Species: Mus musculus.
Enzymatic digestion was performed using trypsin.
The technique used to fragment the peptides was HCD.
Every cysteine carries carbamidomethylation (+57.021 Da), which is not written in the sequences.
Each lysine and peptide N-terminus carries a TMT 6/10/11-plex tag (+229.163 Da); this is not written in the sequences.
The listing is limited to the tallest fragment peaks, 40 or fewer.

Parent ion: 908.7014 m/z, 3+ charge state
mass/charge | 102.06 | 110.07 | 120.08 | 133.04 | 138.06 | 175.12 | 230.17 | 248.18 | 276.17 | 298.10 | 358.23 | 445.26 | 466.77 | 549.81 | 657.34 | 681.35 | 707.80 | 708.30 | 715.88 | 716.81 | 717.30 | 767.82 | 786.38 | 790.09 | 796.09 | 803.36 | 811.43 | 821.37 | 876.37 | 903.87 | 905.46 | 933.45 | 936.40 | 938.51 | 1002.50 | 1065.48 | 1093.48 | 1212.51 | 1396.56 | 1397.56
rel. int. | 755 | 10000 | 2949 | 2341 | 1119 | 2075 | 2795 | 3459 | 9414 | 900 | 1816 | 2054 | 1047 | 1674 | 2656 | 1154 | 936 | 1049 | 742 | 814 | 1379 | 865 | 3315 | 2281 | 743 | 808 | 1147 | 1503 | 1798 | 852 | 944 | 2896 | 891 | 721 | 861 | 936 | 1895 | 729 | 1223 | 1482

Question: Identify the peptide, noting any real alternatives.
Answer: QSPDEFCHS[Phospho]DFEDASQGSDTR - very strong, 99%

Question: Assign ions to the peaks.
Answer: 110.07 [Imm-H], 276.17 [y_2], 786.38 [b_5], 120.08 [Imm-F], 933.45 [b_6], 230.17 [whole tag], 657.34 [b_4], 133.04 [Imm-C(cam)], 175.12 [y_1], 445.26 [b_2], 1093.48 [b_7], 358.23 [b_1], 821.37 [y_8], 1397.56 [y_13-H3PO4 iso1], 1396.56 [y_13-H3PO4], 708.30 [b_10-H3PO4++ iso1], 905.46 [a_6], 707.80 [b_10-H3PO4++], 1065.48 [a_7], 298.10 [internal CH], 936.40 [y_9], 803.36 [y_8-H2O], 102.06 [Imm-E], 1212.51 [y_11]